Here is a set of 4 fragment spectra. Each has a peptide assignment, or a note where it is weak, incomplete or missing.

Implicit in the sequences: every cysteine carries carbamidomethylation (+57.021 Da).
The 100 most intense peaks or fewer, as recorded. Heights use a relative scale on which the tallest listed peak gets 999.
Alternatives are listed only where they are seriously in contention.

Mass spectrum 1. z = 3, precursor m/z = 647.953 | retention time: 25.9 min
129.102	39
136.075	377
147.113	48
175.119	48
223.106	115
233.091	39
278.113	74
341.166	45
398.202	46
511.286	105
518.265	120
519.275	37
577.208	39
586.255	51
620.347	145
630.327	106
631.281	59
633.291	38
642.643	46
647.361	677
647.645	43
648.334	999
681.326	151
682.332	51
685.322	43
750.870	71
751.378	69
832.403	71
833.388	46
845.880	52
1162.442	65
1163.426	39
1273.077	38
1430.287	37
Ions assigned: y1 +R 175.119 | y5 518.265 | y6 +Y 681.326 | y6²⁺ 341.166 | b5 586.255 | b6 +V 685.322 | b10 1162.442 | internal YGG 278.113 | imm(Y) 136.075 | y6 M+1 682.332
Proposed peptide: YGDHIVCSDDVYGGTQR - fairly confident

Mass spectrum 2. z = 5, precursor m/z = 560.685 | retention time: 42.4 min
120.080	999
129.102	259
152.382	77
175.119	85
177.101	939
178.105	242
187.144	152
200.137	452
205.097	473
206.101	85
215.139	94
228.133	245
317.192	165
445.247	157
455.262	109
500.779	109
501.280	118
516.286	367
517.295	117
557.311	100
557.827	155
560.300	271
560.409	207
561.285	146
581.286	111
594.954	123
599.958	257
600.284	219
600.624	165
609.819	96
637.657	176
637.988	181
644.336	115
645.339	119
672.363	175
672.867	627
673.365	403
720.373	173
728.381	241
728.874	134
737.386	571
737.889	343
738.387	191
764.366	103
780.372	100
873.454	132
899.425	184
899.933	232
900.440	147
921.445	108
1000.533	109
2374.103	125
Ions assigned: -
Proposed peptide: no confident match

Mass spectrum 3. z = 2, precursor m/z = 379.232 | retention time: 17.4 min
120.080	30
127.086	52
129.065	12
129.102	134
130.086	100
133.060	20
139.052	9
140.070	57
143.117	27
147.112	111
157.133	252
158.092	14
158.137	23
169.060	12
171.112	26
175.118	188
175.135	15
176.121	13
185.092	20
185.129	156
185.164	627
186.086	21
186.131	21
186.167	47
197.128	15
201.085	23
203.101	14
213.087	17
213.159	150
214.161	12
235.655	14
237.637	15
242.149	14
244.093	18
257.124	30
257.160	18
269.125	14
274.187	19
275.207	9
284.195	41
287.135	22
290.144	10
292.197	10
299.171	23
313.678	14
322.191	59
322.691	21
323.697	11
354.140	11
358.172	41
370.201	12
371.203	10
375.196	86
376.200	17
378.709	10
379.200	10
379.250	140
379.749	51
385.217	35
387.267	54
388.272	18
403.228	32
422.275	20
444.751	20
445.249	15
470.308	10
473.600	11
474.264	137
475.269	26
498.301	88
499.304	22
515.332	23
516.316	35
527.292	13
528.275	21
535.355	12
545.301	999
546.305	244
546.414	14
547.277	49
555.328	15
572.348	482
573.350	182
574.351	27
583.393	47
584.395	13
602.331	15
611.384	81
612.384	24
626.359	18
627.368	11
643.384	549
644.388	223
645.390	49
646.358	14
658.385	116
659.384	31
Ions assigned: y1 +R 175.118 | y3 +AE 375.196 | y4 +V 474.264 | y4²⁺ 237.637 | y5 +A 545.301 | y6 +I 658.385 | b2 +VI 213.159 | b3 +A 284.195 | y1-NH3 158.092 | y2-NH3 287.135 | y3-NH3 358.172 | y5-H2O 527.292 | y5-NH3 528.275 | a2 185.164 | internal AV-CO 143.117 | internal IA-CO 157.133 | internal AV 171.112 | internal IA 185.129 | internal AE 201.085 | internal AVA 242.149 | internal IA-CO M+1 158.137 | y1 M+1 176.121 | internal IA M+1 186.131 | a2 M+1 186.167 | b2 M+1 214.161 | y3 M+1 376.200 | y4 M+1 475.269 | y5 M+1 546.305 | y6 M+1 659.384
Proposed peptide: VIAVAER - leaning

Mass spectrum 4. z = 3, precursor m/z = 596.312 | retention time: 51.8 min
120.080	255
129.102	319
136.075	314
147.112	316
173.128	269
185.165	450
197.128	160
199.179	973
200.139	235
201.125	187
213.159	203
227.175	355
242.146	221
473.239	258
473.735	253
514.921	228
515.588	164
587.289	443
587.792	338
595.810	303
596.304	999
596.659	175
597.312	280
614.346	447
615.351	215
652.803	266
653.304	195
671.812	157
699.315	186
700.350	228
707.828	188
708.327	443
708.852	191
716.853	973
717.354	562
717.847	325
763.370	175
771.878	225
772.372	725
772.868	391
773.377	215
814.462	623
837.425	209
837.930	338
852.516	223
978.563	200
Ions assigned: -
Proposed peptide: no peptide assigned

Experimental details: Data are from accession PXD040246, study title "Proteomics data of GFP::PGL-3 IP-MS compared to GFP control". The sample was sourced from Caenorhabditis elegans. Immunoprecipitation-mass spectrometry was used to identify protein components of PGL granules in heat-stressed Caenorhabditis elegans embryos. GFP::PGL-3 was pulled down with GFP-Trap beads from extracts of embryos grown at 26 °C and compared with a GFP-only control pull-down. The sample: material: embryos; treatment: heat stress (26 °C); extract: GFP-Trap immunoprecipitation. Enzyme: trypsin. The instrument in this experiment was Orbitrap Exploris 480; ions were fragmented by HCD.